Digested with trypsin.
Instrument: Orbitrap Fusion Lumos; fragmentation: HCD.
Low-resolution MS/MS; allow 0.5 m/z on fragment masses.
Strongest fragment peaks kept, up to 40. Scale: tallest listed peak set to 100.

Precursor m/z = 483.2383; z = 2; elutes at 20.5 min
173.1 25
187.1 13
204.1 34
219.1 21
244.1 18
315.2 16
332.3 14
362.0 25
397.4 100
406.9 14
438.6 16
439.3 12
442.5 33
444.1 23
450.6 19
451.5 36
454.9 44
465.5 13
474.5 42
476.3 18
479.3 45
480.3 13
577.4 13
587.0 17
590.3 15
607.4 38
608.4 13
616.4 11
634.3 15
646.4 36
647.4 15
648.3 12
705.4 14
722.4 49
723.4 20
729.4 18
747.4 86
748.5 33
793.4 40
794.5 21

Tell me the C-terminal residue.
Lysine (K)

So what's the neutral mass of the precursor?
964.462 Da = 2 × (m/z − 1.00728).

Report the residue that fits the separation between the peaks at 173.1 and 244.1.
Spacing 71.0 -> alanine (A), residue mass 71.0.

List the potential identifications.
* GDADKFQGK, firm

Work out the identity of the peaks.
y(7) 2+ at 397.4, y(6) at 722.4, y(4) at 479.3, y(8) 2+ at 454.9, parent-H2O 2+ at 474.5, y(7) at 793.4, y(5) at 607.4, y(2) at 204.1, y(6) 2+ at 362.0, b(2) at 173.1, y(7) isotope at 794.5, y(6) isotope at 723.4, b(3) at 244.1, y(3)-NH3 at 315.2, y(5)-NH3 at 590.3, b(6) at 634.3, y(3) at 332.3, y(6)-NH3 at 705.4, y(5) isotope at 608.4, y(4) isotope at 480.3, b(6)-H2O at 616.4